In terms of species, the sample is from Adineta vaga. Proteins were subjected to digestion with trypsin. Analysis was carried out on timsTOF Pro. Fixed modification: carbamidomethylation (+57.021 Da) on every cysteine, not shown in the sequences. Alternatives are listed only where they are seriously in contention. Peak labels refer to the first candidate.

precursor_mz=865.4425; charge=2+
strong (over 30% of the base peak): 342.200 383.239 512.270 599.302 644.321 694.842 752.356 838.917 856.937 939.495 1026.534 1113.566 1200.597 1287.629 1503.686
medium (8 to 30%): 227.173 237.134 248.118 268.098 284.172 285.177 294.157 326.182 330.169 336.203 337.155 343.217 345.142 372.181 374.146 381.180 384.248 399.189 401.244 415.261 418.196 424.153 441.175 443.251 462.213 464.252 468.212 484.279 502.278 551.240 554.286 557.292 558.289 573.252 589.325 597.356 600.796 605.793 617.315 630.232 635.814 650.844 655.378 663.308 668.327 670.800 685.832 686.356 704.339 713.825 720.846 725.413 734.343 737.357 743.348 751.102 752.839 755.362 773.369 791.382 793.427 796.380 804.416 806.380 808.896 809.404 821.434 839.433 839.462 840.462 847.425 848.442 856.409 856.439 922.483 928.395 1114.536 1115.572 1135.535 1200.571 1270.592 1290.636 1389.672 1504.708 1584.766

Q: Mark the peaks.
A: y2 (284.172), y3 (383.239), y8 (939.495), y9 (1026.534), y10 (1113.566), y10 2+ (557.292), y11 (1200.597), y11 2+ (600.796), y12 (1287.629), y12 2+ (644.321), y13 2+ (694.842), y14 (1503.686), y14 2+ (752.356), y15 2+ (808.896), b2 (227.173), b3 (342.200), b4 (443.251), b6 (617.315), b7 (704.339), b8 (791.382), y7-NH3 (821.434), y8-NH3 (922.483), y12-NH3 (1270.592), y12-NH3 2+ (635.814), y13-H2O 2+ (685.832), y14-H2O 2+ (743.348), b5-H2O (512.270), b6-H2O (599.302), b8-H2O (773.369), p-H2O 2+ (856.439), p-NH3 2+ (856.937), internal VH (237.134), internal VVH (336.203), y15 2+ isotope (809.404)

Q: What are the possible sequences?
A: LLDTSSSSTNQNVVHK 0.99

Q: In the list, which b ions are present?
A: b2, b3, b4, b6, b7 and b8.